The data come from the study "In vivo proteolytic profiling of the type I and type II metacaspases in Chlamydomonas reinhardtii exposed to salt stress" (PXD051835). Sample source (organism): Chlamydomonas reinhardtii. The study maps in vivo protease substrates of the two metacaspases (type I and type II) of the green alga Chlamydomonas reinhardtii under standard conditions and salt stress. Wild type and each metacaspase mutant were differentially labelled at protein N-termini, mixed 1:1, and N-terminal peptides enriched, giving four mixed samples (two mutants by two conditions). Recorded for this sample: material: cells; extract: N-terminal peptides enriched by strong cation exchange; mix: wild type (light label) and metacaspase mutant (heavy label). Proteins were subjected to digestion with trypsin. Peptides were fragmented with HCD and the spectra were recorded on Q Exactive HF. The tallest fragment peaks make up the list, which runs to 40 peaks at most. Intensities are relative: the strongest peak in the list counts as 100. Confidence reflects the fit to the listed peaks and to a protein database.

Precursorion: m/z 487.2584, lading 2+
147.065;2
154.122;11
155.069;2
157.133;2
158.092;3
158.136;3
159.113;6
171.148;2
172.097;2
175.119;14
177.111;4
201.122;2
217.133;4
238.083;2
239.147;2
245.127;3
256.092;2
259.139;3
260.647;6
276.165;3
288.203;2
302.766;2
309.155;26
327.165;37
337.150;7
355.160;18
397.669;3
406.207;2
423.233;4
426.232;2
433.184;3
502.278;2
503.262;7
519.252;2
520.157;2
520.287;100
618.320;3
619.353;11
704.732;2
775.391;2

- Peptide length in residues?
  The peptide has 9 residues.

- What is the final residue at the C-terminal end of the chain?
  Arginine (R)

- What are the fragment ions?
  y1 +R at 175.119 | y2 +T at 276.165 | y3 +F at 423.233 | y4 +P at 520.287 | y4 2+ at 260.647 | y5 +V at 619.353 | b3 +[-17.0265]-QGS at 256.092 | b4 +V at 355.160 | y1-NH3 at 158.092 | y2-NH3 at 259.139 | y3-NH3 at 406.207 | y4-H2O at 502.278 | y4-NH3 at 503.262 | b3-H2O at 238.083 | b4-H2O at 337.150 | a4 at 327.165 | internal-PF-CO at 217.133 | internal-PF at 245.127

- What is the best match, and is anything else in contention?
  1. [-17.0265]-QGSVVPFTR (prob. 99%)